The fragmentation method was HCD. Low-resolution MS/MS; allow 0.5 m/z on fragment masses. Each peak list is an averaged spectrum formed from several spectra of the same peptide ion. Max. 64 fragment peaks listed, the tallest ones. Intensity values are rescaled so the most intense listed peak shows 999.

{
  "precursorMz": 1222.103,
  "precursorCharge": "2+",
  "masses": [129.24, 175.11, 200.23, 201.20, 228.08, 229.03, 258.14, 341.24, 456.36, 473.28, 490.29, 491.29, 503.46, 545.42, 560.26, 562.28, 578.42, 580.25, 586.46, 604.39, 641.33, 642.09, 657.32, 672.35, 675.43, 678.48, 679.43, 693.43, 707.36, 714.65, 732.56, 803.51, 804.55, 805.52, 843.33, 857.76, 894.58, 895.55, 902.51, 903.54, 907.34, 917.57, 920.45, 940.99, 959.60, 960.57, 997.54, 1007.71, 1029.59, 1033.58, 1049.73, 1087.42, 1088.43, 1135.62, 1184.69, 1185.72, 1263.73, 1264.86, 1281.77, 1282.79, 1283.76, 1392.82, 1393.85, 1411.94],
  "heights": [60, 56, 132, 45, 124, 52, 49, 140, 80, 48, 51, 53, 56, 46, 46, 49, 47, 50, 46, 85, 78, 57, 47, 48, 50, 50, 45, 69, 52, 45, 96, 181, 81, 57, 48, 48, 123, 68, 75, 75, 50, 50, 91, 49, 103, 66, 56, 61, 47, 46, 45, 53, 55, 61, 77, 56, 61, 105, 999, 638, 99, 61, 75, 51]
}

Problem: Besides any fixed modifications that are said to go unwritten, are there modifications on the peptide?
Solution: Modifications to report: none.

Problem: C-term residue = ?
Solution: K (lysine).

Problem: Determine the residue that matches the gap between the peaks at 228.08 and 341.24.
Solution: That is a gap of 113.16, so it matches leucine or isoleucine (L/I) (residue mass 113.08).

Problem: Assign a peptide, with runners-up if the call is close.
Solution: {"NLIDFDSDLEPPQGVAQTDIQK": "very strong"}

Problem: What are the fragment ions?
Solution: 129.24 y1-H2O | 200.23 a2 | 228.08 b2 | 258.14 y2-NH3 | 341.24 b3 | 456.36 b4 | 503.46 y4 | 604.39 y5 | 732.56 y6 | 803.51 y7 | 804.55 y7+i | 903.54 b8-NH3 | 920.45 b8 | 959.60 y9 | 960.57 y9+i | 1033.58 b9 | 1184.69 y11 | 1185.72 y11+i | 1263.73 y12-H2O | 1264.86 y12-NH3 | 1281.77 y12 | 1282.79 y12+i | 1392.82 y13-H2O

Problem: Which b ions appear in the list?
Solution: b2, b3, b4, b8 and b9.

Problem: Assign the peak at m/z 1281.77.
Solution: That's y12 at m/z 1281.77, in other words the last 12 residues (PPQGVAQTDIQK), charge 1+.

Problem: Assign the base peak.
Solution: Identity of m/z 1281.77: y12 - the last 12 residues (PPQGVAQTDIQK), charge 1+.